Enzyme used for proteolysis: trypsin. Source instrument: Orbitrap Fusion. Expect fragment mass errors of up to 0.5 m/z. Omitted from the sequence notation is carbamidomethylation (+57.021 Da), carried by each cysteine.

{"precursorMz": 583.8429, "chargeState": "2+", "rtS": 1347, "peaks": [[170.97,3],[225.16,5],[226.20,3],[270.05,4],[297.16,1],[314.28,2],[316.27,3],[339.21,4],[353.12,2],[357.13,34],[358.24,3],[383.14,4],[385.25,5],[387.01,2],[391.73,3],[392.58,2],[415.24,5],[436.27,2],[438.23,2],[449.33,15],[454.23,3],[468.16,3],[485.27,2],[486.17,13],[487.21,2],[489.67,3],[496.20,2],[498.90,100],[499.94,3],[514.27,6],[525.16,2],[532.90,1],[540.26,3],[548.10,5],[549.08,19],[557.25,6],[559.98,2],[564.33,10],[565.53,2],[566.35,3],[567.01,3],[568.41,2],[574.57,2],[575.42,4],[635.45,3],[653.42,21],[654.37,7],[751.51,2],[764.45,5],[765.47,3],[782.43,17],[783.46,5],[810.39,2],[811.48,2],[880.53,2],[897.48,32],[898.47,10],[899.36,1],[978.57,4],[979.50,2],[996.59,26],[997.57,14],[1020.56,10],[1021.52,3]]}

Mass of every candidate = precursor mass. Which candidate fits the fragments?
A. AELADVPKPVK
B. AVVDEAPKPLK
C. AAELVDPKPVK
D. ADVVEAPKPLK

Choose B, AVVDEAPKPLK. Matched b and y ions: 8 for A, 17 for B, 6 for C and 11 for D.

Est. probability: 0.99
What each peak is:
mz,ion
357.13,y3
485.27,y4
653.42,y6
782.43,y7
391.73,y7^2+
897.48,y8
449.33,y8^2+
996.59,y9
498.90,y9^2+
170.97,b2
270.05,b3
385.25,b4
514.27,b5
810.39,b8
1020.56,b10
339.21,y3-H2O
564.33,y5-H2O
635.45,y6-H2O
764.45,y7-H2O
978.57,y9-H2O
496.20,b5-H2O
486.17,a5
557.25,a6
358.24,y3 13C
565.53,y5-H2O 13C
783.46,y7 13C
898.47,y8 13C
997.57,y9 13C
1021.52,b10 13C